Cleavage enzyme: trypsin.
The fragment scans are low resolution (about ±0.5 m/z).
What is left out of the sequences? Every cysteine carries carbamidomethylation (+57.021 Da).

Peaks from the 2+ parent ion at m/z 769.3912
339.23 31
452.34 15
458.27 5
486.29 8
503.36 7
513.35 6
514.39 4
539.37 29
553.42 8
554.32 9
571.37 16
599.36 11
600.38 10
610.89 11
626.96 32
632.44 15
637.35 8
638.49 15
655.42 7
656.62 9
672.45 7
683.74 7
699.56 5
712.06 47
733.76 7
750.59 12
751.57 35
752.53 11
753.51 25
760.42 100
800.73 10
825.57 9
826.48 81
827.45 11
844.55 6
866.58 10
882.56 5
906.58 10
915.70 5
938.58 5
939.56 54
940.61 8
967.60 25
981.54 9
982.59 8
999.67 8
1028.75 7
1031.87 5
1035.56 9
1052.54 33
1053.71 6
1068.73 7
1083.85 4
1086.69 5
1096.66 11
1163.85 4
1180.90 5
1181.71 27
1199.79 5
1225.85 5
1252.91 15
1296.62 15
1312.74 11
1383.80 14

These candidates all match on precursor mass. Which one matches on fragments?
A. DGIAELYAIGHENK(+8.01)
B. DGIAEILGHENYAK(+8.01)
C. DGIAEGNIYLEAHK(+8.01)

Chosen: B (DGIAEILGHENYAK(+8.01)). Matches among the b and y ions: 10 for A, 17 for B and 8 for C.

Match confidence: very high, 99%
Peak annotations: b4-H2O = 339.23, a5 = 458.27, y4 = 503.36, a6 = 571.37, b6 = 599.36, y11^2+ = 626.96, y5 = 632.44, y13^2+ = 712.06, b8-H2O = 751.57, b8-H2O iso1 = 752.53, parent-H2O^2+ = 760.42, y7 = 826.48, y7 iso1 = 827.45, b9 = 906.58, y8 = 939.56, y8 iso1 = 940.61, b10 = 1035.56, y9 = 1052.54, y9 iso1 = 1053.71, y10 = 1181.71, y11 = 1252.91, b12 = 1312.74, b13 = 1383.80